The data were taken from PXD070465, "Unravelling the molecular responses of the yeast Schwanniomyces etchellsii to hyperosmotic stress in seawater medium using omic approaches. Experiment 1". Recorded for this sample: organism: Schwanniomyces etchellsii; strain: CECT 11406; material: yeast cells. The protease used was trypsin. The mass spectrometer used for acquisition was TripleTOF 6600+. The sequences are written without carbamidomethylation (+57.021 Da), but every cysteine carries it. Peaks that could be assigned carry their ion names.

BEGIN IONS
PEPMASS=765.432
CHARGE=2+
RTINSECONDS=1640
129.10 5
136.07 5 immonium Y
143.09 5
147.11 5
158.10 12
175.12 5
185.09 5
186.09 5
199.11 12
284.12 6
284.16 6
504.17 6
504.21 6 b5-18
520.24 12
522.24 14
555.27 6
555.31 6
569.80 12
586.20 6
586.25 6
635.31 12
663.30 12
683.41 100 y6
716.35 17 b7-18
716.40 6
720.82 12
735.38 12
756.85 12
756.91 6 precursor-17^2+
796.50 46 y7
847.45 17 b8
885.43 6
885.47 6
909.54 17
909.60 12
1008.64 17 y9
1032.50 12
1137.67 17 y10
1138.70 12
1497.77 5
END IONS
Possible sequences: {"TAGYEVLIPPLTQK": "90%"}
Intensity explained: 47%; Cleavages seen: 4 of 13; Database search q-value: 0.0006; Precursor neutral mass: 1528.849 Da; Stretches of unproven order: T1-Y4, V6-L7, P9-K14